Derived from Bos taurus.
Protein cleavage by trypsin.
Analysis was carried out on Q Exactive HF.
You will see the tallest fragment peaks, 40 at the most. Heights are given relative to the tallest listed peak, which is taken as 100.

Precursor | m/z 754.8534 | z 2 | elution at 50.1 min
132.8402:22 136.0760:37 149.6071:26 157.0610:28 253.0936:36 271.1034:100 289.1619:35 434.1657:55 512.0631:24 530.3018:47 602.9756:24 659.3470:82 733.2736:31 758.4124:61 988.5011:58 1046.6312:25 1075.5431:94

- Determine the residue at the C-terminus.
  That is arginine (R).

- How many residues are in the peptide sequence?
  Peptide length = 13 residues.

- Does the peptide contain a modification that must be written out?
  Yes, namely formylation on the N-terminus.

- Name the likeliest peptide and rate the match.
  [Formyl]-QNYSTEVEAAVNR
Match probability: 0.90

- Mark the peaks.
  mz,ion
136.0760,imm(Y)
157.0610,b1
253.0936,b2-H2O
271.1034,b2
289.1619,y2
434.1657,b3
530.3018,y5
659.3470,y6
733.2736,b6-H2O
758.4124,y7
988.5011,y9
1075.5431,y10

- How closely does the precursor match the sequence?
  m/z (calc) = 754.8524; error = +1.3 ppm.

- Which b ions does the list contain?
  b1, b2 and b3.

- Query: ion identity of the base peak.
  m/z 271.1034 = b2; the first 2 residues (QN), charge 1+.

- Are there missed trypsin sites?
  Zero missed sites.